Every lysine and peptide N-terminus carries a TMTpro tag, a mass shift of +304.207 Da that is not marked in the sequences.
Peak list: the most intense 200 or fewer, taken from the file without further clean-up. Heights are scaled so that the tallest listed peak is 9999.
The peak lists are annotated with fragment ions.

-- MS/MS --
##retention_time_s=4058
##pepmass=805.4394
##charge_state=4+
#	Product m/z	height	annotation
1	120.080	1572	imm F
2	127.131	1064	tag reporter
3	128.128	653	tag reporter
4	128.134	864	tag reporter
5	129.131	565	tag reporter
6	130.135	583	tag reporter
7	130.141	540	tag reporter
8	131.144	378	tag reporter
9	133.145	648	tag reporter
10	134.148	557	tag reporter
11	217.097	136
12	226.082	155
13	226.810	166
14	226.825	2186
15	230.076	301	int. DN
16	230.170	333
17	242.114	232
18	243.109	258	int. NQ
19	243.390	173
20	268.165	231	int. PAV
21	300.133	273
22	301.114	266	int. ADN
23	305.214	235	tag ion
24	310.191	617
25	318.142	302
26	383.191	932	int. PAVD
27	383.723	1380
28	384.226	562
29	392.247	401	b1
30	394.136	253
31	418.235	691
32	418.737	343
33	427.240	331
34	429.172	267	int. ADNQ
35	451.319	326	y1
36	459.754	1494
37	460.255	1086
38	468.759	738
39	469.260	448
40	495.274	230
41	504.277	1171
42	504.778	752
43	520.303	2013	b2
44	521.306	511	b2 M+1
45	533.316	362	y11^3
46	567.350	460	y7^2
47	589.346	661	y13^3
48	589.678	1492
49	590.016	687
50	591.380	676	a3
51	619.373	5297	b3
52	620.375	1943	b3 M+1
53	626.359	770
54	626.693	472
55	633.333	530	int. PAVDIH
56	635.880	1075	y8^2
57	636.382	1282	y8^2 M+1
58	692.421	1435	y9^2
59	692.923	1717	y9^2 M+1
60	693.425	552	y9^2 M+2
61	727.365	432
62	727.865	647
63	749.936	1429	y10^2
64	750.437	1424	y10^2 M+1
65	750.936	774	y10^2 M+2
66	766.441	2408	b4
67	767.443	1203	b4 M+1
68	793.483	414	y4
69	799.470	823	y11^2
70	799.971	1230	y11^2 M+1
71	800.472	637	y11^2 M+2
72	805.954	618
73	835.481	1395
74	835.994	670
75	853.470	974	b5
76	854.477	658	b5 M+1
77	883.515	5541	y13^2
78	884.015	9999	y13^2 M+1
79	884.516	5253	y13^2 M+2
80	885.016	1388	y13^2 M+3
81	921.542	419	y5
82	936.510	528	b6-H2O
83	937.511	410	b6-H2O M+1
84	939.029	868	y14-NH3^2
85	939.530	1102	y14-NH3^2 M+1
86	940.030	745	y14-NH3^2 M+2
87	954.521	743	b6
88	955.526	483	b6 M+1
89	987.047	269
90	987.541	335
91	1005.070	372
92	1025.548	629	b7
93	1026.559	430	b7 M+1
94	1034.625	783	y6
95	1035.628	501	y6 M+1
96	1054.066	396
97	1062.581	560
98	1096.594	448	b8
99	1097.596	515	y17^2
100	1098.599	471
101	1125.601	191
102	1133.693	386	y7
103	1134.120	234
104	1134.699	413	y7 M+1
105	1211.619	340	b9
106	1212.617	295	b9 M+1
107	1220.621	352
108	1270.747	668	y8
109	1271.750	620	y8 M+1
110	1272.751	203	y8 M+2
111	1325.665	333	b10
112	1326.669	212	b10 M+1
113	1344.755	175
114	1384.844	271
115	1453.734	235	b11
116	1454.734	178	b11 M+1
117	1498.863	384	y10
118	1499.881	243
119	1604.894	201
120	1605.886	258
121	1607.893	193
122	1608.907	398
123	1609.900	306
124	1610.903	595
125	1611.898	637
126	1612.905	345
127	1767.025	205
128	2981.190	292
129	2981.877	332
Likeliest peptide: SQVFSTAADNQPAVDIHVLQGERK
Chance of being right: 0.99
Elemental formula: C128[13C]14H230N36[15N]4O44 | Calculated monoisotopic mass: 3217.7341 Da | Intensity explained: 73% | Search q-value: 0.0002 | From protein: Chaperone protein DnaK (dnaK, Q6MNF8) | Protein positions: 415-438 | Taxon: Bdellovibrio bacteriovorus | Observed mass: 3217.728 Da

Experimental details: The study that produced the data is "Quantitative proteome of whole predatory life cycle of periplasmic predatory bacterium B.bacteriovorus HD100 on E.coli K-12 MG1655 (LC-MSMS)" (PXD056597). Material from Bdellovibrio bacteriovorus HD100 was analysed. Recorded for this sample: strain: HD100 and K-12 MG1655; material: cell pellet; genotype: wild type; medium: Ca/HEPES buffer. The proteins had been digested by trypsin. The mass spectrometer was Orbitrap Fusion Lumos.